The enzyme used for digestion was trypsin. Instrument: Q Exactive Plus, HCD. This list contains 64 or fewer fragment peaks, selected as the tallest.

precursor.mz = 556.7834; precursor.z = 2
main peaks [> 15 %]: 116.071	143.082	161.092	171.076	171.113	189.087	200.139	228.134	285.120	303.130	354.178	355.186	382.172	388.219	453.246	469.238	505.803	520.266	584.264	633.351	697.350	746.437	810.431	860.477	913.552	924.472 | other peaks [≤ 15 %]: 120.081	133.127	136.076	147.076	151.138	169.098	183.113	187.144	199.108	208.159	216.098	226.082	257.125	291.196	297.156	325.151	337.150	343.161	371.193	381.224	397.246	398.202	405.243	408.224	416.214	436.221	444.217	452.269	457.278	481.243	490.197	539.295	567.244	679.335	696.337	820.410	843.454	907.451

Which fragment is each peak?
y1 (151.138); y2 (208.159); y4 (469.238); y5 (584.264); y6 (697.350); y7 (810.431); y8 (924.472); b2 (189.087); b3 (303.130); b4 (416.214); y1-H2O (133.127); y3-CH4SO (291.196); y4-CH4SO (405.243); y5-CH4SO (520.266); y5-NH3 (567.244); y6-CH4SO (633.351); y6-H2O (679.335); y7-CH4SO (746.437); y8-CH4SO (860.477); y8-NH3 (907.451); b2-H2O (171.076); b3-H2O (285.120); b4-H2O (398.202); a2 (161.092); a4 (388.219); int(LDN) (343.161); int(LDNM(ox)) (490.197)

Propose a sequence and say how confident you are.
STNILDNM(ox)GK(+4)
ID confidence: confident